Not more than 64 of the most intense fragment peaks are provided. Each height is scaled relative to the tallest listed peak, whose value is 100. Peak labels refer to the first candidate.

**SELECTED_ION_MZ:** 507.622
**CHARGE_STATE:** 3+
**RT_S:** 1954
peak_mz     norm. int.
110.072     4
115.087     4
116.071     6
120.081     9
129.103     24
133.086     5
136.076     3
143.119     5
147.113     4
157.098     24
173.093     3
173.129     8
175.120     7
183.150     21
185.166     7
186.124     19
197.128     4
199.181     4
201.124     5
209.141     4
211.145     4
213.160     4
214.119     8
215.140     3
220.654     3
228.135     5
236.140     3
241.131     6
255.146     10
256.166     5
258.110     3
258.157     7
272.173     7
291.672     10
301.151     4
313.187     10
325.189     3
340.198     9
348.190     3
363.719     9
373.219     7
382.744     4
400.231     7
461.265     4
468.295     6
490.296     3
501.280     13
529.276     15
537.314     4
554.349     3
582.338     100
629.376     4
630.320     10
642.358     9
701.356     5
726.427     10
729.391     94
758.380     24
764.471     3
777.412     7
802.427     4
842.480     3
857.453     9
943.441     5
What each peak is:
y1 +R 175.120
y2 +P 272.173
y3 +Q 400.231
y4 +E 529.276
y5 +I 642.358
y6 +S 729.391
y7 +I 842.480
b2 +TR 258.157
b4 +PL 468.295
b5 +N 582.338
b5²⁺ 291.672
b6²⁺ +P 340.198
y2-NH3 255.146
y8-H2O²⁺ 461.265
b2-NH3 241.131
int IS-CO 173.129
int PL-CO 183.150
int IS 201.124
int PL 211.145
int LN 228.135
int EQ 258.110
int PLN 325.189
Potential peptides:
* TRPLNPISIEQPR - 99%
PTMs: none
Theoretical neutral mass: 1519.8471 Da
Intensity explained: 54%
Neutral mass: 1519.844 Da
Residues whose order the peaks leave open: T1-R2, P3-L4

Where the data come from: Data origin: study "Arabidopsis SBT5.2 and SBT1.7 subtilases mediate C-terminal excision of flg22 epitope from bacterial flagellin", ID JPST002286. The sample: organism: Arabidopsis thaliana; strain: Columbia; material: submerged culture medium; genotype: wild type; medium: B5 liquid medium with 1% sucrose; extract: Lys-C/trypsin digest. Peptides were produced with trypsin as the protease. The instrument was Q Exactive, and the fragmentation method was HCD.